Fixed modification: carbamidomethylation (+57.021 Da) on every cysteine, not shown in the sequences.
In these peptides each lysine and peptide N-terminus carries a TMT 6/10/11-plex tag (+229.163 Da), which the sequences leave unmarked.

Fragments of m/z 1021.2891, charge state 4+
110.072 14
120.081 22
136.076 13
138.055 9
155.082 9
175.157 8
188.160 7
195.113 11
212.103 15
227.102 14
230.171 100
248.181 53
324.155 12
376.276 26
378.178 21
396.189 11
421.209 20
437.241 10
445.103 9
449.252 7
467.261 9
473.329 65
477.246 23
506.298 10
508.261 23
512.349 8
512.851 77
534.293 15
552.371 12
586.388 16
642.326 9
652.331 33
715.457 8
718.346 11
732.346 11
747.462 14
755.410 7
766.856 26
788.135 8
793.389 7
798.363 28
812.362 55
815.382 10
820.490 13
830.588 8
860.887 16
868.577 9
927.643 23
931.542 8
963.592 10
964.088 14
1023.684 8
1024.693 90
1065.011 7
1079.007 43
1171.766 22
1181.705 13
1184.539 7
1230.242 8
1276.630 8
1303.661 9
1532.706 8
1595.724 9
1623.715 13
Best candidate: CKPSPCDCCPPPELPGGPSVFIFPPKPK, near certain
Modified residues: only the fixed ones; Theoretical neutral mass: 4081.1473 Da; Precursor error: -4.9 ppm; Intensity explained: 70%; Bonds covered: 13 of 27; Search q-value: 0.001; Protein: Ig-like domain-containing protein (A0A3Q1M3L6); Residues: 127-154
Fragment matches: 230.171 intact tag | 1024.693 y5 | 512.851 y5++ | 473.329 y2 | 812.362 b9++ | 1079.007 b14++ | 652.331 b7++ | 376.276 y1 | 927.643 y4 | 1171.766 y6 | 120.081 imm(F) | 421.209 int. PPPE | 860.887 b10++ | 586.388 y6++ | 212.103 int. PGG | 534.293 int. PPPEL | 747.462 b2 | 964.088 y14++ 13C | 227.102 int. PE | 820.490 y19+++ | 1181.705 y18++ | 1623.715 b9 | 324.155 int. PPE | 552.371 int. PPK | 732.346 b8++ | 195.113 int. PP | 396.189 int. PGGPS | 437.241 int. PPEL | 963.592 y14++ | 1303.661 b7 | 155.082 int. PG | 1595.724 a9 | 1230.242 y19++ | 788.135 y18+++ | 830.588 y3 | 931.542 b4

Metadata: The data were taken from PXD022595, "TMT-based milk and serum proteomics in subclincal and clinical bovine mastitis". The sample was taken from Bos taurus. Sample details: material: serum. Proteins were cut into peptides with trypsin. The spectra were recorded on Q Exactive.